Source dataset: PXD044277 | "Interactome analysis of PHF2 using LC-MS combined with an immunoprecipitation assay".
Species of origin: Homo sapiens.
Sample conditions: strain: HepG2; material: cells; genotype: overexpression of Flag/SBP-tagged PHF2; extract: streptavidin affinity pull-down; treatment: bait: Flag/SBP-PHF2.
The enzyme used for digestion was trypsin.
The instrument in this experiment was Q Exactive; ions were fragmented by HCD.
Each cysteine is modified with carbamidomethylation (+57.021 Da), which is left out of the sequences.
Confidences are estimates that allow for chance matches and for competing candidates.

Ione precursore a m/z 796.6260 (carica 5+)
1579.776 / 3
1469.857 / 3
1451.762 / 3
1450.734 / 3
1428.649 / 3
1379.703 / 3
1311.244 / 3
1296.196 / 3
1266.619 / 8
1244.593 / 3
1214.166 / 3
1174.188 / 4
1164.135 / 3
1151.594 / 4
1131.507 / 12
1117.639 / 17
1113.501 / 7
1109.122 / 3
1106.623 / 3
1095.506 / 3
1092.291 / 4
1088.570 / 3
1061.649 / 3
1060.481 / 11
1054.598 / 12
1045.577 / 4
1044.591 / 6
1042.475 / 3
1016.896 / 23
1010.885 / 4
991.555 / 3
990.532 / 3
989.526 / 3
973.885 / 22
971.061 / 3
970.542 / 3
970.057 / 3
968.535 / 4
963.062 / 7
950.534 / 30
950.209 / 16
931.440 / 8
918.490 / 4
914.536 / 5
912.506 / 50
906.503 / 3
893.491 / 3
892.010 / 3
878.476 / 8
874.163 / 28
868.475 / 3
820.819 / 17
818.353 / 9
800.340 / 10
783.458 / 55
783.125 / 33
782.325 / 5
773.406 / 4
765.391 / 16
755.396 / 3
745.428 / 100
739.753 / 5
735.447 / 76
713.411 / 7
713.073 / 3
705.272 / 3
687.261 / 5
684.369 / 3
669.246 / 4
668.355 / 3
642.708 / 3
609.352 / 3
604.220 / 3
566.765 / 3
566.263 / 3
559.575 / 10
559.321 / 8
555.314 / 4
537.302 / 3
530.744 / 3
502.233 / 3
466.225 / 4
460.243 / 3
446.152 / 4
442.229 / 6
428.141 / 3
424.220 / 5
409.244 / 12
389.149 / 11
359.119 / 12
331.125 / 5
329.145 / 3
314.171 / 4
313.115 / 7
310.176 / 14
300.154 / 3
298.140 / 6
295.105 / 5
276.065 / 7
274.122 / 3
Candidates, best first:
1. DGN(+0.98)ASGTTLLEALDCILPPTRPTDKPLRLPLQDVYK [fairly high, 95%]
Intensity explained: 71%; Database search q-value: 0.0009; Precursor neutral mass: 3978.094 Da
What each peak is:
y2+: 310.18
y3+: 409.24
y12++: 735.45
y15++: 892.01
y16++: 970.06
y18+++: 713.07
y19++: 1117.64
y19+++: 745.43
y20++: 1174.19
y20+++: 783.13
y21+++: 820.82
y22+++: 874.16
y23+++: 912.51
y24+++: 950.21
y25+++: 973.89
y26+++: 1016.90
y27+++: 1054.60
y28+++: 1092.29
b4+: 359.12
b5+: 446.15
b7+: 604.22
b8+: 705.27
b9+: 818.35
b10+: 931.44
b11+: 1060.48
b12+: 1131.51
b13+: 1244.59
y19-NH3++: 1109.12
b5-H2O+: 428.14
b8-H2O+: 687.26
b9-H2O+: 800.34
b11-H2O+: 1042.48
b12-H2O+: 1113.50
a4+: 331.13
internal CI: 274.12
internal DC: 276.07
internal ALD: 300.15
internal LEA: 314.17
internal LDC: 389.15
internal PTDK: 442.23
internal LDCI: 502.23
y18+++ isotope: 713.41
y20+++ isotope: 783.46